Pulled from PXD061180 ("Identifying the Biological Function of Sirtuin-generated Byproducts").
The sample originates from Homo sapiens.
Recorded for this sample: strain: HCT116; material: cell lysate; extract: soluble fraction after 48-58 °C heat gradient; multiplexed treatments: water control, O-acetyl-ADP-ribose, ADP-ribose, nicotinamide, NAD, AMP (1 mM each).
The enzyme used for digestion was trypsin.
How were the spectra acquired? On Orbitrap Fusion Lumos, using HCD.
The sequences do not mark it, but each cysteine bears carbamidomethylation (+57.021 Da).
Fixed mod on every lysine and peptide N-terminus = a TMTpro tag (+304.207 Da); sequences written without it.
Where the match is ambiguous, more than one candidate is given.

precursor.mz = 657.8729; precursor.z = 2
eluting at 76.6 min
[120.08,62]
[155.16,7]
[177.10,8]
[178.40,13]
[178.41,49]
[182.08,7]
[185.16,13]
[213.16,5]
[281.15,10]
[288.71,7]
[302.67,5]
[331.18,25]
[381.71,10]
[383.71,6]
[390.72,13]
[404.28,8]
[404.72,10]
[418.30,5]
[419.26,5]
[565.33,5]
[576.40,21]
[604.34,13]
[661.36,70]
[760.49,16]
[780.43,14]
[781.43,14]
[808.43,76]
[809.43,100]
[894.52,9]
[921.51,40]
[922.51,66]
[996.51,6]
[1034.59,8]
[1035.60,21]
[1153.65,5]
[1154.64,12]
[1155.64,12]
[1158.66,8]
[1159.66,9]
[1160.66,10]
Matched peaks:
  182.08 y1 +Y
  281.15 y2 +V
  419.26 b1 +N
  604.34 b3 +GQ
  661.36 b4 +G
  808.43 b5 +F
  921.51 b6 +I
  1034.59 b7 +L
  780.43 a5
  120.08 imm F
  781.43 a5 isotope
Peptide: NGQGFILVY - confident
Formula: C56[13C]7H96N12[15N]2O16
Error: +0.6 ppm
Share of listed intensity explained: 40%
Bonds covered: 7 of 8
Precursor neutral mass: 1313.731 Da
Specificity: one end was not made by the enzyme